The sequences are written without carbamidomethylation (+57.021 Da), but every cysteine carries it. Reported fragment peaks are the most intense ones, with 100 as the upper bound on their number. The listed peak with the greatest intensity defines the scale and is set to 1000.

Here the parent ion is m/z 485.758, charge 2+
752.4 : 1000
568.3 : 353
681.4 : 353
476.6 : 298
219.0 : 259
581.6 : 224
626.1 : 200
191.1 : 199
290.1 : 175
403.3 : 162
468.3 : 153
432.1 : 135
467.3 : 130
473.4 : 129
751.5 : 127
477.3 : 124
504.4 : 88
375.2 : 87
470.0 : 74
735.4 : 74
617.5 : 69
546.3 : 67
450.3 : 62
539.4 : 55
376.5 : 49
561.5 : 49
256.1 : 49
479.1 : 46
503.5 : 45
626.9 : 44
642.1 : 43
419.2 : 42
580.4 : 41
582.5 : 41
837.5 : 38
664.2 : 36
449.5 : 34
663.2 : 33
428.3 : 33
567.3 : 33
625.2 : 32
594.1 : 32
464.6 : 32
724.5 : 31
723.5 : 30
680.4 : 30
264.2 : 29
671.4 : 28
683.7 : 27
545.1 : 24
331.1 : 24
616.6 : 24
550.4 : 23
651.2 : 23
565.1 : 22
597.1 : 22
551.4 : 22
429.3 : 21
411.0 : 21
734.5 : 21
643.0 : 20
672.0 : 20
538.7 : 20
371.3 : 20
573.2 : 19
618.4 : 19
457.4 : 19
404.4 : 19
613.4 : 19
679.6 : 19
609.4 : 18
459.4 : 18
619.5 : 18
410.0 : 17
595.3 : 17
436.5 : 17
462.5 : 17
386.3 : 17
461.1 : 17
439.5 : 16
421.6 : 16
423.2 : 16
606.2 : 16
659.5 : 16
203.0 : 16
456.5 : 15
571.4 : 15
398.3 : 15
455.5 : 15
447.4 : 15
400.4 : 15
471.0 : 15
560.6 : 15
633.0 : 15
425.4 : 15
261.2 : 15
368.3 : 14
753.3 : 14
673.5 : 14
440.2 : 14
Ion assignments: a2 = 191.1; b2 = 219.0; b3 = 290.1; b4 = 403.3; b4 M+1 = 404.4; y4 = 432.1; prec-H2O(2+) = 476.6; b5 = 539.4; y5-H2O = 550.4; y5 = 568.3; y6 = 681.4; b7 = 723.5; y7-H2O = 734.5; y7-NH3 = 735.4; y7 = 752.4; y7 M+1 = 753.3; b8 = 837.5
Putative peptide: AFAIK(+8.01)PSND (prob. 99%)
Calculated monoisotopic mass: 969.5011 Da
Matched intensity: 50%
Bond coverage: 6 of 8
Neutral mass: 969.501 Da

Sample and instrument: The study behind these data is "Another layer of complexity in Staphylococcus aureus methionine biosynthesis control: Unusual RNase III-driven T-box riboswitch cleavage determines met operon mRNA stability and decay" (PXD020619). The sample material stems from Staphylococcus aureus subsp. aureus str. Newman. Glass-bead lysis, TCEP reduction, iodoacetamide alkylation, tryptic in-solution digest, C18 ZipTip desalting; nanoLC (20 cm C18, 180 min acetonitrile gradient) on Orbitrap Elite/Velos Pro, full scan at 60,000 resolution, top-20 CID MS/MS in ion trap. Proteins were proteolysed with trypsin. Fragmentation = CID. Fragments were measured at unit resolution, so match them within 0.5 m/z.